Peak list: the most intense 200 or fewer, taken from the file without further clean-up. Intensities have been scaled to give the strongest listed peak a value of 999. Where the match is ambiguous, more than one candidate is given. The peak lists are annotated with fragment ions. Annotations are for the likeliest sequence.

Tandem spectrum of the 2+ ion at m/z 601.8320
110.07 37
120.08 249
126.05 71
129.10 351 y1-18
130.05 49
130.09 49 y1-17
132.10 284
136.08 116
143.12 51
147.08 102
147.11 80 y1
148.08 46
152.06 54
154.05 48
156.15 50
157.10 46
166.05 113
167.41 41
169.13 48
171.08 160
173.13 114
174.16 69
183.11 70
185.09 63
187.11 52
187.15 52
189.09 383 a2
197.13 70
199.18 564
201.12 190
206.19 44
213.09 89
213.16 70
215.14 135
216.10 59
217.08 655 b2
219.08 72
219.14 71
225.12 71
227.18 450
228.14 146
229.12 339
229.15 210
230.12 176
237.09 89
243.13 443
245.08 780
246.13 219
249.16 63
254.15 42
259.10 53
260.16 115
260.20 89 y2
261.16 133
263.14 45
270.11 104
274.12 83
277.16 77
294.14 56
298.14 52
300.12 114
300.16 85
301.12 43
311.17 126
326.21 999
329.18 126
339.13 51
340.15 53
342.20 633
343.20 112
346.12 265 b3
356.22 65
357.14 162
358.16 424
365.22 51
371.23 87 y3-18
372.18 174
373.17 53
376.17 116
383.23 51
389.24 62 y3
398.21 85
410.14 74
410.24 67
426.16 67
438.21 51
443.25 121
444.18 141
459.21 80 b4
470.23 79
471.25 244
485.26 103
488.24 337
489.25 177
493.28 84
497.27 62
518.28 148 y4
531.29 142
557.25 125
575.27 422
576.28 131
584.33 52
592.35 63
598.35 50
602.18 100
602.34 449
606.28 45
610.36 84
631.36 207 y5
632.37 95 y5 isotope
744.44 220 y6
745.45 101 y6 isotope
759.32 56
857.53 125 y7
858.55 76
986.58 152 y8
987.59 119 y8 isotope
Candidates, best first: {"SEELIIEEIK": "secure, 99%"}
Elemental formula: C53H91N11O20; Precursor mass error: +4.4 ppm; Backbone bonds with an ion: 8 of 9; Neutral mass: 1201.649 Da; Order not shown by the fragments: S1-E2

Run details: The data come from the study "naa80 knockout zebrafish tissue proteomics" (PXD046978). Taxon: Danio rerio. Conditions of this sample: material: gut; genotype: wild type. Digested with trypsin. The instrument was Orbitrap Exploris 480, and the fragmentation method was HCD.